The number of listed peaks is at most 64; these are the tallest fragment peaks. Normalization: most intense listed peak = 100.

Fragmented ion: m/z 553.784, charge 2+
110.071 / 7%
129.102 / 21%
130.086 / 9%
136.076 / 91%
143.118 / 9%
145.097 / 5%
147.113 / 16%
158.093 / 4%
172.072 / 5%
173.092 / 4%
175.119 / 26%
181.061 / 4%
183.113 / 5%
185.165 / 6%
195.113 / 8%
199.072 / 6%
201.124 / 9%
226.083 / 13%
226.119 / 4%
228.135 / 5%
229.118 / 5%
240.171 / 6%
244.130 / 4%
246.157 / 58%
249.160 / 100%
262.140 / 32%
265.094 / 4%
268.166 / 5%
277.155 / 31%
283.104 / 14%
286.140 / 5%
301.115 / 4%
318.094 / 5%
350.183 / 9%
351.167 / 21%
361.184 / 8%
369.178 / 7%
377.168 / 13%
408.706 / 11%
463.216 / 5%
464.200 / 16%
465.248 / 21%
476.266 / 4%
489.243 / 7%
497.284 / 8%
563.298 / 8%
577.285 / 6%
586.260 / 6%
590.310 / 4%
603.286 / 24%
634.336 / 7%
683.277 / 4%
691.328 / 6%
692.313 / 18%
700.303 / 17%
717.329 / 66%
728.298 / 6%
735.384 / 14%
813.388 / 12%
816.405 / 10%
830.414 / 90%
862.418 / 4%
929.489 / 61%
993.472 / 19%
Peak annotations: 136.08 imm(Y), 158.09 y(1)-NH3+, 175.12 y(1)+, 228.14 internal-LN, 246.16 y(2)+, 249.16 a(2)+, 277.16 b(2)+, 361.18 y(3)+, 489.24 y(4)+, 586.26 y(5)-NH3+, 603.29 y(5)+, 700.30 y(6)-NH3+, 717.33 y(6)+, 813.39 y(7)-NH3+, 830.41 y(7)+, 993.47 y(8)+
Best match: LYLNNQDAR, probability 0.99
Chemical formula: C47H75N15O16
Calculated mass: 1105.5516 Da
Matched intensity: 54%
Bond coverage: 8 of 8
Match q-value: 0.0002
Taxon: Fusobacterium nucleatum
Precursor neutral mass: 1105.553 Da

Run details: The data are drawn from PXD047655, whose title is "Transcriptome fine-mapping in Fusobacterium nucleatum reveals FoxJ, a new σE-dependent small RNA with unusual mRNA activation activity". Origin (species): Fusobacterium nucleatum subsp. nucleatum ATCC 23726. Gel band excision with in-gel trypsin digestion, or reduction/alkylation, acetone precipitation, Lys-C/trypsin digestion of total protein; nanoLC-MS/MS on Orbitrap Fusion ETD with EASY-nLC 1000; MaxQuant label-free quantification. Sample details: strain: ATCC 23726; material: cells; genome: NZ_CP028109.1. Protease: trypsin. Tandem mass spectra were obtained on Orbitrap Fusion by means of HCD fragmentation.